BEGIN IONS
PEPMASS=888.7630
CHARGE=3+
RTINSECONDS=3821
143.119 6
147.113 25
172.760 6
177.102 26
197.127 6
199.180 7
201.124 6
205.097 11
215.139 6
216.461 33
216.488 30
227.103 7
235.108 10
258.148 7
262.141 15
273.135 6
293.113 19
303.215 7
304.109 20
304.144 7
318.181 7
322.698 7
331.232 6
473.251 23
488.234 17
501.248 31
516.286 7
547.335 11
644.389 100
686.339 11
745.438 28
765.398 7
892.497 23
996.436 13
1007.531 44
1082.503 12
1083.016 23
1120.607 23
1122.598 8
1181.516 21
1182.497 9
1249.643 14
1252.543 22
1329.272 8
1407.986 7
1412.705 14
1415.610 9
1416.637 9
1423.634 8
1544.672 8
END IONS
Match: VTYHPDGPEGQAYEIDFTPPFRK
How sure: 99%
Close rivals: -
Molecular formula: C123H174N30O37; Calculated monoisotopic mass: 2663.2656 Da; Precursor mass error: +0.6 ppm; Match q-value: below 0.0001; Protein match: Lysine--tRNA ligase (KARS1, F1MMK8); Residues: 551-573
Labelled peaks:
- y1, 147.113
- y2, 303.215
- y4, 547.335
- y5, 644.389
- y5++, 322.698
- y6, 745.438
- y7, 892.497
- y8, 1007.531
- y9, 1120.607
- y10, 1249.643
- y11, 1412.705
- y19++, 1082.503
- b2, 201.124
- b4, 501.248
- b9, 996.436
- b11, 1181.516
- b12, 1252.543
- b13, 1415.610
- b14, 1544.672
- a4, 473.251
- PE internal, 227.103
- AY internal, 235.108
- YE internal, 293.113

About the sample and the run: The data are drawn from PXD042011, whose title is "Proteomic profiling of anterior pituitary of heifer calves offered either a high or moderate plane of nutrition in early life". The sample analysed here came from Bos taurus. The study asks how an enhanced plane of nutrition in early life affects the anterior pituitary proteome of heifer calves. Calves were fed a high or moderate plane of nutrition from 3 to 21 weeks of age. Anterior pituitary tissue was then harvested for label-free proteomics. Enzyme: trypsin. Recorded with HCD fragmentation (instrument: Q Exactive HF).